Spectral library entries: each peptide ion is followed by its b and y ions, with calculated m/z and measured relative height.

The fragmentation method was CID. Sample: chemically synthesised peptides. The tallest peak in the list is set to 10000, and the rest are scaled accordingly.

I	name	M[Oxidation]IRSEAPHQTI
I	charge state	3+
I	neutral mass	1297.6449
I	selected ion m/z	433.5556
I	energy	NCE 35
m/e Height annotation
584.282 10000 b10++
533.759 2900 b9++
352.673 2700 b6++
469.729 1700 b8++
317.155 1300 b5++
595.320 1300 y5
519.770 1100 y9++
576.312 900 y10++
233.150 600 y2
704.340 500 b6
633.302 400 b5
666.357 400 y6
132.102 300 y1
298.164 300 y5++
333.682 300 y6++
361.208 300 y3
252.634 200 b4++
261.127 200 b2
401.200 200 b7++
417.228 200 b3
398.203 100 y7++

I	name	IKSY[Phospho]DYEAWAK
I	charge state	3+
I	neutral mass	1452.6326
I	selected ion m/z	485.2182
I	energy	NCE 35
m/e Height annotation
475.266 10000 y4
604.309 4600 y5
687.275 3799 b5
404.229 2700 y3
384.190 2300 y6++
344.141 1899 b5++
425.673 1899 b6++
525.713 1600 b8++
850.338 1600 b6
218.150 1400 y2
654.271 1000 b10++
670.782 900 y10++
441.703 600 y7++
606.734 600 y9++
618.752 600 b9++
572.248 500 b4
767.372 500 y6
147.113 400 y1
242.186 400 b2
286.628 400 b4++
302.658 400 y5++
329.218 400 b3
979.381 300 b7
238.137 200 y4++
882.399 200 y7
1050.418 200 b8
159.094 100 imm(W)

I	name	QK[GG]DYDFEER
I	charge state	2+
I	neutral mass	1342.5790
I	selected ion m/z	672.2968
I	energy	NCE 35
m/e Height annotation
580.273 10000 y4
973.390 8999 y7
858.363 6699 y6
695.299 6602 y5
304.162 6001 y2
433.204 4399 y3
649.294 4199 b4
608.267 3799 y8++
585.241 2600 b8++
764.321 2200 b5
1040.432 2100 b7
486.231 1500 b3
429.685 1400 y6++
371.204 1300 b2
456.198 1000 b6++
1169.475 900 b8
382.664 600 b5++
911.389 600 b6
1215.528 600 y8
290.640 500 y4++
348.153 200 y5++
487.199 100 y7++

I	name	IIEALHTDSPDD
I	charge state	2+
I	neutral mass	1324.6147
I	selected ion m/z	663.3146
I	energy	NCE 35
m/e Height annotation
980.505 10000 b9
1099.454 5601 y10
346.124 4900 y3
596.796 4900 b11++
893.473 2000 b8
970.411 1899 y9
433.157 1500 y4
786.290 1300 y7
227.175 1100 b2
606.773 1100 y11++
677.398 1000 b6
540.339 900 b5
649.231 900 y6
550.231 800 y10++
899.374 800 y8
427.255 700 b4
539.282 700 b10++
356.218 500 b3
778.446 400 b7
249.072 200 y2
548.183 200 y5
1212.538 200 y11

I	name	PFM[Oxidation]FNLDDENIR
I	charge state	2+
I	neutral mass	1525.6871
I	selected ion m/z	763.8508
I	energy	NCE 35
m/e Height annotation
531.289 10000 y4
1135.538 10000 y9
646.315 9399 y5
988.469 7598 y8
874.427 7202 y7
1282.573 4700 y10
392.164 4600 b3
881.386 2700 b7
539.232 2300 b4
653.275 2300 b5
715.324 2300 y11++
402.246 2200 y3
996.413 2200 b8
641.790 1899 y10++
245.128 1700 b2
288.203 700 y2
1352.583 600 b11
568.273 400 y9++
1125.456 400 b9
1429.642 400 y11
1239.499 300 b10
494.738 200 y8++
437.717 100 y7++
766.359 100 b6